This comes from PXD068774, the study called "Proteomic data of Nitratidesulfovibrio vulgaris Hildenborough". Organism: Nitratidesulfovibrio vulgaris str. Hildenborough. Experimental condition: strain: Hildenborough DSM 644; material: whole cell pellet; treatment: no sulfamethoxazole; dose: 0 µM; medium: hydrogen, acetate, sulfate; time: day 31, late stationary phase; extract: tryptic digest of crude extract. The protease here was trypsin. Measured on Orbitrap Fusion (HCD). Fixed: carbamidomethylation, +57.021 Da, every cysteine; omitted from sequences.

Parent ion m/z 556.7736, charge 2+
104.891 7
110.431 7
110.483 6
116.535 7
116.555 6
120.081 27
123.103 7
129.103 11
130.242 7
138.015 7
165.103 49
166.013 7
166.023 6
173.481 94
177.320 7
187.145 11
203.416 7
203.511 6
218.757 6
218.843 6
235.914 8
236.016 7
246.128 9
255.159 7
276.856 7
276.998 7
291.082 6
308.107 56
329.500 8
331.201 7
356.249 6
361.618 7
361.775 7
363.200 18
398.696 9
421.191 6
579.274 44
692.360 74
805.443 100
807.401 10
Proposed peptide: FCIITDTSR
Conf.: confident
Mods: only the fixed ones
Formula: C47H77N13O16S
Theoretical neutral mass: 1111.5332 Da
Explained intensity: 47%
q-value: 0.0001
Precursor neutral mass: 1111.533 Da
Labelled peaks:
104.891 7 ?
110.431 7 ?
110.483 6 ?
116.535 7 ?
116.555 6 ?
120.081 27 immonium F
123.103 7 ?
129.103 11 ?
130.242 7 ?
138.015 7 ?
165.103 49 ?
166.013 7 ?
166.023 6 ?
173.481 94 ?
177.320 7 ?
187.145 11 ?
203.416 7 ?
203.511 6 ?
218.757 6 ?
218.843 6 ?
235.914 8 ?
236.016 7 ?
246.128 9 ?
255.159 7 ?
276.856 7 ?
276.998 7 ?
291.082 6 ?
308.107 56 b2
329.500 8 ?
331.201 7 ?
356.249 6 ?
361.618 7 ?
361.775 7 ?
363.200 18 y3
398.696 9 ?
421.191 6 b3
579.274 44 y5
692.360 74 y6
805.443 100 y7
807.401 10 ?